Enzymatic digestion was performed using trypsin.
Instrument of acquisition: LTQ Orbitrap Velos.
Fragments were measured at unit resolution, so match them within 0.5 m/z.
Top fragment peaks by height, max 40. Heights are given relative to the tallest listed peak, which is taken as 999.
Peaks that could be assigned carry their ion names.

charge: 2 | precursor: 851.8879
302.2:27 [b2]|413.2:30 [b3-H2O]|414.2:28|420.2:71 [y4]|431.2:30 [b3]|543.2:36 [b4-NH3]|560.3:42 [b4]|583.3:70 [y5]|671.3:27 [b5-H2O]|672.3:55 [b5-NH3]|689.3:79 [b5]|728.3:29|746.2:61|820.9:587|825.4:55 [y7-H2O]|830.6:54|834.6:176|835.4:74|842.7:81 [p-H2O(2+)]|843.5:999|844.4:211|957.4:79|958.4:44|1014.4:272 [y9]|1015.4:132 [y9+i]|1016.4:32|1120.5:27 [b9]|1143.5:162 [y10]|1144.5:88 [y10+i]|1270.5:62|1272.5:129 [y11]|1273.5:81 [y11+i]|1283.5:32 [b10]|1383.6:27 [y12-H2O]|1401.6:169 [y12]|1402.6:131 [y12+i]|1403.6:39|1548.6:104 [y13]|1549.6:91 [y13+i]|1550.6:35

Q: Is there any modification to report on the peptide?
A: Yes, list an acetaldehyde adduct on the N-terminus.

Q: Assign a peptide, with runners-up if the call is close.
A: (+26)-KFEEEGNPYYSSAR - 90%

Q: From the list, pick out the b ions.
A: b2, b3, b4, b5, b9 and b10.

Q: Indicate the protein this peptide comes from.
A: Methylcrotonoyl-CoA carboxylase beta chain, mitochondrial (MCCC2, Q9HCC0), residues 512 to 525.